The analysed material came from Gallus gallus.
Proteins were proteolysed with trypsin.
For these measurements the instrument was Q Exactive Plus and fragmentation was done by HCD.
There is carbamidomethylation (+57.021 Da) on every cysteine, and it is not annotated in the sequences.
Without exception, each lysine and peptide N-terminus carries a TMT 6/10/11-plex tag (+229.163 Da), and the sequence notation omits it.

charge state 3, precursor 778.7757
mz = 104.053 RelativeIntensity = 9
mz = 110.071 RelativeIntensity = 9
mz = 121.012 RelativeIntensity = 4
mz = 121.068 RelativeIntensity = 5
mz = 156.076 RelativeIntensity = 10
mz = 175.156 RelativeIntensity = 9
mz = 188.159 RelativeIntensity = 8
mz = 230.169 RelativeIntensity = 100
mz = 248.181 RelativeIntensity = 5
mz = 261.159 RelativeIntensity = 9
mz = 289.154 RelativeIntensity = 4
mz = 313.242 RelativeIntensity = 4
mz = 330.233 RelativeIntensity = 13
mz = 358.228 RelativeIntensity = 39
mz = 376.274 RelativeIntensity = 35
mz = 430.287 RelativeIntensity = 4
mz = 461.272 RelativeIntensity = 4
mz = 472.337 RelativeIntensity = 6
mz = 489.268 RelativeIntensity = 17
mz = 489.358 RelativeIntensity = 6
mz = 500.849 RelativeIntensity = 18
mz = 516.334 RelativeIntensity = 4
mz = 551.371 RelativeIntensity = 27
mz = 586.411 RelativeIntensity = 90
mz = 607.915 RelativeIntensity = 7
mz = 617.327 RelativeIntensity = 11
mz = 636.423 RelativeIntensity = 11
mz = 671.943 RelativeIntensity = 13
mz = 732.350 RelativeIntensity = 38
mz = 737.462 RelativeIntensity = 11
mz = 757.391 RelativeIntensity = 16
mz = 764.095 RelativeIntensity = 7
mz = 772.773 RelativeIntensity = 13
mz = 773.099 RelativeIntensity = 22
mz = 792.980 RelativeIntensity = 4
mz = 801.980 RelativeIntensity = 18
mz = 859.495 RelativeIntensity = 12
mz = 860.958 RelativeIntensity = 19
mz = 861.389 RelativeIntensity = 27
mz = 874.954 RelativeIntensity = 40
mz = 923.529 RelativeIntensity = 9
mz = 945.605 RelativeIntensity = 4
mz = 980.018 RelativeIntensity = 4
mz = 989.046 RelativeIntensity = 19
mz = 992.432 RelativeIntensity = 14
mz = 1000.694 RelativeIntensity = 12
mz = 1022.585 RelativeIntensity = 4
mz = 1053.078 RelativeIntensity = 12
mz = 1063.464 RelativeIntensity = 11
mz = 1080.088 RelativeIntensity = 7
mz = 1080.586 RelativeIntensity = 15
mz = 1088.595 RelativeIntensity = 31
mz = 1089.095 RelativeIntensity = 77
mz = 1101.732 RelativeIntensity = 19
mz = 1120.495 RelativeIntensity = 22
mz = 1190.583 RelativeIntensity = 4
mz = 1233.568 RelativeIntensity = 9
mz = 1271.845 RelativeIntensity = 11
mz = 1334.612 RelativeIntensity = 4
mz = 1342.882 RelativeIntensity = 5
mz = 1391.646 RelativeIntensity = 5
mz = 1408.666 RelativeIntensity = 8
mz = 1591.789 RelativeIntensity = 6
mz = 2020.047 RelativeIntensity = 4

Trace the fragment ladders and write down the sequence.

Precursor m/z 778.7757 at 3+ works out to 2333.305 Da neutral mass.

y fragments, read from the C-terminus, starting with one water and one proton (19.018):
y1 376.274: +357.256 = K(+229.16)
y2 489.358: +113.084 = L/I
y3 586.411: +97.053 = P
y5 1000.694: +414.283 = a gap that may be G + K(+229.16) (this step gives no order)
y6 1101.732: +101.038 = T
y8 1271.845: +170.113 = a gap that may be A + V, or G + L/I (this step gives no order)
y9 1342.882: +71.037 = A
Subtracting the last y ion from MH+: 991.43 = residues left unassigned

For the b series, read from the N-terminus and start from a proton (1.007):
b1 358.228: +357.221 = Q with the terminal +229.16
b2 489.268: +131.040 = M
b3 617.327: +128.059 = Q
b4 732.350: +115.023 = D
b5 861.389: +129.039 = E
b6 992.432: +131.043 = M
b7 1063.464: +71.032 = A
b8 1120.495: +57.031 = G
b9 1233.568: +113.073 = L/I
b10 1334.612: +101.044 = T
b11 1391.646: +57.034 = G

The complement of y 586.411 lies 357.26 from b 1391.646: K(+229.16)

Result: QMQDEMAGITGKPLK, 2333.306 Da (calculated). The ladders do not distinguish L from I.

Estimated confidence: secure
What each peak is: 104.053 -> imm. M | 230.169 -> whole tag | 330.233 -> a1 | 358.228 -> b1 | 376.274 -> y1 | 461.272 -> a2 | 472.337 -> y4 2+ | 489.268 -> b2 | 489.358 -> y2 | 500.849 -> y5 2+ | 516.334 -> internal-TGK | 551.371 -> y6 2+ | 586.411 -> y3 | 607.915 -> y7 2+ | 617.327 -> b3 | 636.423 -> y8 2+ | 671.943 -> y9 2+ | 732.350 -> b4 | 737.462 -> y10 2+ | 772.773 -> prec-H2O 3+ | 773.099 -> prec-NH3 3+ | 792.980 -> y11-H2O 2+ | 801.980 -> y11 2+ | 859.495 -> y12 2+ | 861.389 -> b5 | 874.954 -> b12 2+ | 923.529 -> y13 2+ | 980.018 -> b14 2+ | 989.046 -> y14 2+ | 992.432 -> b6 | 1000.694 -> y5 | 1063.464 -> b7 | 1101.732 -> y6 | 1120.495 -> b8 | 1233.568 -> b9 | 1271.845 -> y8 | 1334.612 -> b10 | 1342.882 -> y9 | 1391.646 -> b11